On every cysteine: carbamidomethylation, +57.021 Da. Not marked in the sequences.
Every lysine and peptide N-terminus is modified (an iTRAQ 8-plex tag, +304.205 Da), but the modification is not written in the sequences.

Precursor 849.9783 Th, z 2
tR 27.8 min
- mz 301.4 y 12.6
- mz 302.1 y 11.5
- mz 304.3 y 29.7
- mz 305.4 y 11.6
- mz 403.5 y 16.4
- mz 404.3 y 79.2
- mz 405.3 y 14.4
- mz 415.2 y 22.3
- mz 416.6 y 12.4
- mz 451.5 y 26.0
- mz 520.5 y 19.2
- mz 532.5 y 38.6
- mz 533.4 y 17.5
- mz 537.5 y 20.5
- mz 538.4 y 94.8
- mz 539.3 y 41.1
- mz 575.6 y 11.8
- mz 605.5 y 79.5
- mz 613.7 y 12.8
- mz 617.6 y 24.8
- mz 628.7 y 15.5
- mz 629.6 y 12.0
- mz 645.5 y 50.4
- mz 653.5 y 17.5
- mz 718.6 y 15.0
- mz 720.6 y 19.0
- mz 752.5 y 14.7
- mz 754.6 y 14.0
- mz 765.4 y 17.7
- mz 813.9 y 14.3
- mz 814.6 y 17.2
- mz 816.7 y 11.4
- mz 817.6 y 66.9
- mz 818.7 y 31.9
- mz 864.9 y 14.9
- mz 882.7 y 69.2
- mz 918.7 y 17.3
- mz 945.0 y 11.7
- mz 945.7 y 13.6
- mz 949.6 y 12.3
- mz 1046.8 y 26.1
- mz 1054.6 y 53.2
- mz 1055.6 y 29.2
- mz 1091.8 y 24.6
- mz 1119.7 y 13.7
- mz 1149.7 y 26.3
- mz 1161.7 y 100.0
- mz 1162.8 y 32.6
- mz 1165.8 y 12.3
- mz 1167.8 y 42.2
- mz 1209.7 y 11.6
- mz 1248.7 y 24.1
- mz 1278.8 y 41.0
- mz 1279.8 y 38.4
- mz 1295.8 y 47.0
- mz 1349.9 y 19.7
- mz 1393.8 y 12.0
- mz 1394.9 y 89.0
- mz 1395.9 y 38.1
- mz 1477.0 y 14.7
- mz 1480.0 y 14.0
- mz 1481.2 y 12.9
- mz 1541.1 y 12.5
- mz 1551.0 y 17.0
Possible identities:
  VQLGDQTDSK - 0.99
Chemical formula: C58[13C]14H123N19[15N]2O25; Bond coverage: 8 of 9; Source protein: Midasin (Mdn1, A0A0G2K9L9); Residues: 358-367; Neutral mass: 1697.942 Da
Explained peaks: {"b1": 404.3, "b1 iso1": 405.3, "y1": 451.5, "y2-H2O": 520.5, "b2": 532.5, "b2 iso1": 533.4, "y2": 538.4, "y2 iso1": 539.3, "y8-H2O++": 575.6, "a3": 617.6, "b3-NH3": 628.7, "b3": 645.5, "y3": 653.5, "y4": 754.6, "b5": 817.6, "b5 iso1": 818.7, "y5": 882.7, "b6": 945.7, "b7": 1046.8, "y7": 1054.6, "y7 iso1": 1055.6, "b8": 1161.7, "b8 iso1": 1162.8, "y8": 1167.8, "b9": 1248.7, "y9-NH3": 1278.8, "y9-NH3 iso1": 1279.8, "y9": 1295.8}

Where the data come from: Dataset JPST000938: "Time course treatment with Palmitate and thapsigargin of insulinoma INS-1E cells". Species of origin: Rattus rattus. Recorded for this sample: material: INS-1E insulinoma cells; strain: INS-1E. Protease for the digest: trypsin. MS instrument: LTQ Orbitrap Velos | fragmentation: CID. The fragment scans are low resolution (about ±0.5 m/z).